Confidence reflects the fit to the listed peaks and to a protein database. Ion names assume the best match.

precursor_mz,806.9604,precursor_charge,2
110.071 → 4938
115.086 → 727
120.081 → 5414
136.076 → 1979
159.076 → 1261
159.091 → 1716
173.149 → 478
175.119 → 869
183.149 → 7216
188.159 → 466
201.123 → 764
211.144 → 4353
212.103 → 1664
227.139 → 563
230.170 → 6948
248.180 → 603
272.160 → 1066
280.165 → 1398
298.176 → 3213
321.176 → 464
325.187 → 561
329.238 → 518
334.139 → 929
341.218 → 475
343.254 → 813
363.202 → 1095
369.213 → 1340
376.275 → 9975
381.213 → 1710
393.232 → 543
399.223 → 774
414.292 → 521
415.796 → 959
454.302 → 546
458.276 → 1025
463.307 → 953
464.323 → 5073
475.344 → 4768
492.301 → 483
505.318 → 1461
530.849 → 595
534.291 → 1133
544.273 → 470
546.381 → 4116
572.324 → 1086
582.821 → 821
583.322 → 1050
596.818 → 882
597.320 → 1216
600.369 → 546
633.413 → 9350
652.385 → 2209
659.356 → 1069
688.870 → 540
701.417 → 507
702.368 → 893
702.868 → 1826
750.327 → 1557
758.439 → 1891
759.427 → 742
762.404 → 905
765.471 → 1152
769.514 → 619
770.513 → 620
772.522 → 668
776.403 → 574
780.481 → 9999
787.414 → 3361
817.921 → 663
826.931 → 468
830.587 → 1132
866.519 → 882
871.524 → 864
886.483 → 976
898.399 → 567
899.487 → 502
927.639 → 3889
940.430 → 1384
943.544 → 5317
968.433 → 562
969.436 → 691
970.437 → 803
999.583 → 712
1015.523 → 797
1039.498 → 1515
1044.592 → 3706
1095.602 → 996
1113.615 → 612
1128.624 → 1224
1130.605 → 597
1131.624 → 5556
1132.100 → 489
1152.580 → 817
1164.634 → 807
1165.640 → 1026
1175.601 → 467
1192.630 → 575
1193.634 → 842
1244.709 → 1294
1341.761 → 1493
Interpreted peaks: 376.275 = y1 | 475.344 = y2 | 546.381 = y3 | 633.413 = y4 | 780.481 = y5 | 943.544 = y6 | 1044.592 = y7 | 1131.624 = y8 | 1244.709 = y9 | 1341.761 = y10 | 159.076 = b2 | 272.160 = b3 | 369.213 = b4 | 1113.615 = y8-H2O | 341.218 = a4 | 280.165 = int. PLS-H2O | 298.176 = int. PLS | 399.223 = int. PLST | 120.081 = Imm-F | 136.076 = Imm-Y | 230.170 = whole tag
Likeliest peptide: TGLPLSTYFSAVK(+229.16)
Probability: 85%
Competing matches: TGLPISTYFSAVK(+229.16) 15%
These differ only by I and L, which have the same mass.
Modifications: a TMT 6/10/11-plex tag on K13
Calculated monoisotopic mass: 1611.9075 Da
Error: -0.8 ppm
Share of listed intensity explained: 46%
Cleavages seen: 11 of 12
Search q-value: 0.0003
Precursor neutral mass: 1611.906 Da

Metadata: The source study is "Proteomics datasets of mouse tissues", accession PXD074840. Species of origin: Mus musculus. Experimental condition: strain: C57BL/6N; sex: male and female mixed in TMT set. Proteins were proteolysed with trypsin. Spectra from Orbitrap Exploris 240, fragmentation method HCD.